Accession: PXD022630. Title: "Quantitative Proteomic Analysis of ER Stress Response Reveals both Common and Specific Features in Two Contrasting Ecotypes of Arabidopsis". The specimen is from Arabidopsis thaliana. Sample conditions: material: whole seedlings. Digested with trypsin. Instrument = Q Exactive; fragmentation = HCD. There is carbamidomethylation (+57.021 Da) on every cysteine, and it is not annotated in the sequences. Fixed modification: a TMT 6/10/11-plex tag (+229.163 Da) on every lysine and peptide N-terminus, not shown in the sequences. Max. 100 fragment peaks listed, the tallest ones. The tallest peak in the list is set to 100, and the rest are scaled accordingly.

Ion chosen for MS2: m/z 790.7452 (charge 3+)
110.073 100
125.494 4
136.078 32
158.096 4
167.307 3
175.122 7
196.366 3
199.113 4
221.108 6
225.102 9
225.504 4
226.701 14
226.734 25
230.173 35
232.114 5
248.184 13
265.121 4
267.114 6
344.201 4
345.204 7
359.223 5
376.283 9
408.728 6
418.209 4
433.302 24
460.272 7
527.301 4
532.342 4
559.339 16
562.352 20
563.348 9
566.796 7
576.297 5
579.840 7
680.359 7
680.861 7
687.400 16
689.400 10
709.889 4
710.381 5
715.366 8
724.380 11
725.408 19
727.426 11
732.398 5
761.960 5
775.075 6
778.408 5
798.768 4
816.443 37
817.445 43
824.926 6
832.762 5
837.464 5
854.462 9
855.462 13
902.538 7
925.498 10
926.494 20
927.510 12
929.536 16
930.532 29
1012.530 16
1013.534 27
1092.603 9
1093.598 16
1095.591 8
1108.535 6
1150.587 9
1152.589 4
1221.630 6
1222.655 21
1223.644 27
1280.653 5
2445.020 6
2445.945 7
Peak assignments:
| m/z | ion |
|---|---|
| 376.283 | y1 +K |
| 433.302 | y2 +G |
| 562.352 | y3 +E |
| 725.408 | y4 +Y |
| 854.462 | y5 +E |
| 925.498 | y6 +A |
| 1012.530 | y7 +S |
| 359.223 | b1 +E |
| 460.272 | b2 +T |
| 559.339 | b3 +V |
| 687.400 | b4 +Q |
| 816.443 | b5 +E |
| 929.536 | b6 +L |
| 1092.603 | b7 +Y |
| 1221.630 | b8 +E |
| 566.796 | y8-NH3²⁺ |
| 110.073 | imm(H) |
| 136.078 | imm(Y) |
| 230.173 | intact tag |
| 563.348 | y3 13C |
Likeliest peptide: ETVQELYEHSAEYEGK
Conf.: 0.99
Modifications: only the fixed ones; Formula: C99[13C]8H162N22[15N]2O36; Precursor error: +14.5 ppm; Explained intensity: 44%; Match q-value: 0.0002